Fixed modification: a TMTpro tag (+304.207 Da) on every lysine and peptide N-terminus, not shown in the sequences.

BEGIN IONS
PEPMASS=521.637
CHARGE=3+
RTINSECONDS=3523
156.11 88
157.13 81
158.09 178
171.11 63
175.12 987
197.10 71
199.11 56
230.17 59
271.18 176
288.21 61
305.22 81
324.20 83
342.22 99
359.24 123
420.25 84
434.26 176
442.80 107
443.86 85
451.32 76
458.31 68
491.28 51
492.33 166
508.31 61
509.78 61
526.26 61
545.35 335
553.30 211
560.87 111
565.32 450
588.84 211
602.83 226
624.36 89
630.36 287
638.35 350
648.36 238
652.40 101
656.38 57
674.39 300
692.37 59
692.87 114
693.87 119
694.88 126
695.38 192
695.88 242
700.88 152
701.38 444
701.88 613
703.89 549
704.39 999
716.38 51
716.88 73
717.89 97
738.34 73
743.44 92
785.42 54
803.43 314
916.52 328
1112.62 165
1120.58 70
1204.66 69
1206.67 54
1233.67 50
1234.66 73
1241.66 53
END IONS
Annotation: 158.09 is y1-NH3; 171.11 is internal-VA; 175.12 is y1; 271.18 is y2-NH3; 288.21 is y2; 305.22 is whole tag; 324.20 is b3(2+); 342.22 is y3-NH3; 359.24 is y3; 434.26 is b1; 458.31 is y4; 491.28 is b2; 509.78 is b6(2+); 545.35 is y5; 553.30 is b7(2+); 565.32 is y10(2+); 602.83 is b8(2+); 630.36 is b3-NH3; 638.35 is b9(2+); 656.38 is y6-H2O; 674.39 is y6; 743.44 is b4-NH3; 785.42 is y7-H2O; 803.43 is y7; 916.52 is y8; 1112.62 is y10-NH3; 1204.66 is b8
Candidate sequences:
1. EGRLEESVALR [99%]
Elemental formula: C60[13C]7H116N18[15N]2O22 | Monoisotopic mass: 1561.8749 Da | Cleavages seen: 10 of 10 | Source protein: Protein phosphatase 3 catalytic subunit alpha (Ppp3ca, P63328) | Position in protein: 53-63 | Taxon: Mus musculus | Precursor neutral mass: 1561.889 Da | Order taken from the database: none

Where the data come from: Source species: Mus musculus. Experimental condition: run type: fraction series; material: neocortex; fraction: basic pH fraction 42. Protease: trypsin. Spectra were recorded on Orbitrap Exploris 480 using HCD fragmentation.